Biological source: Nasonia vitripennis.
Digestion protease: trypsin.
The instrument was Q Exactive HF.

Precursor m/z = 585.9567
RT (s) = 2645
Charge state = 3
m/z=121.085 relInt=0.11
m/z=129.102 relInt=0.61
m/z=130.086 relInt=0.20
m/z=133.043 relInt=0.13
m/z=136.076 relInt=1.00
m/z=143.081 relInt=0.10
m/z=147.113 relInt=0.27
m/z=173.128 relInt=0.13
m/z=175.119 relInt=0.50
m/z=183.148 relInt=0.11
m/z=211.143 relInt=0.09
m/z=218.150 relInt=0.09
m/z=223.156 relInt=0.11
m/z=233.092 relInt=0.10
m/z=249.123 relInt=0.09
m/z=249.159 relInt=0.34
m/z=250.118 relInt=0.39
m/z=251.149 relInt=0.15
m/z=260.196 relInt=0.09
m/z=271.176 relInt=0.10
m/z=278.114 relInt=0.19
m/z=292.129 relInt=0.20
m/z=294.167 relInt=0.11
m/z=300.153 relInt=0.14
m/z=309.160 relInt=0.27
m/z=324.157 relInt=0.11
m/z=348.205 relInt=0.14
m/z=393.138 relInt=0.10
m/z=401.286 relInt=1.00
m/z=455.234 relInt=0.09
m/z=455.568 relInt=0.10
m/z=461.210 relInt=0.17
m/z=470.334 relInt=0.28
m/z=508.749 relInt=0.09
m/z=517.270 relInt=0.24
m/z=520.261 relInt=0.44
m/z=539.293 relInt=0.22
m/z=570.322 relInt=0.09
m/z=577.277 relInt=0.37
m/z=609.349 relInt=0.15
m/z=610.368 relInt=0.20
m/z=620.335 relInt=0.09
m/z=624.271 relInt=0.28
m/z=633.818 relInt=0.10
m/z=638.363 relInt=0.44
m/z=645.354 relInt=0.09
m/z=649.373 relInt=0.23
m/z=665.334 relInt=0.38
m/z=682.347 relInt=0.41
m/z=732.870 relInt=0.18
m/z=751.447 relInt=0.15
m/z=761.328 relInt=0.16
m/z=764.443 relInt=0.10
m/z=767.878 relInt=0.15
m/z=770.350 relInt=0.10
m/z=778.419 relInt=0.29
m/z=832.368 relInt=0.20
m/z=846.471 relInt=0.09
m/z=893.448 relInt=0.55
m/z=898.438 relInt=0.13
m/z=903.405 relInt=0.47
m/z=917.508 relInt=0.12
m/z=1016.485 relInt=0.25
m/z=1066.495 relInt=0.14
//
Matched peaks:
ion	m/z
Y immonium	136.076
y1	175.119
b3	292.129
PLH internal	348.205
y4	461.210
y9^2	508.749
y10^2	577.277
y5	624.271
y11^2	633.818
y12^2	682.347
y13^2	732.870
y6	761.328
y7	832.368
y8	903.405
y9	1016.485
Leading candidate: SGFTPLHIAAHYGNDR [99%]
Modifications: none; Chemical formula: C78H114N24O23; Error: -0.3 ppm; Matched intensity: 31%; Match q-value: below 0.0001; Precursor neutral mass: 1754.848 Da; Order taken from the database: S1-F3, G13-D15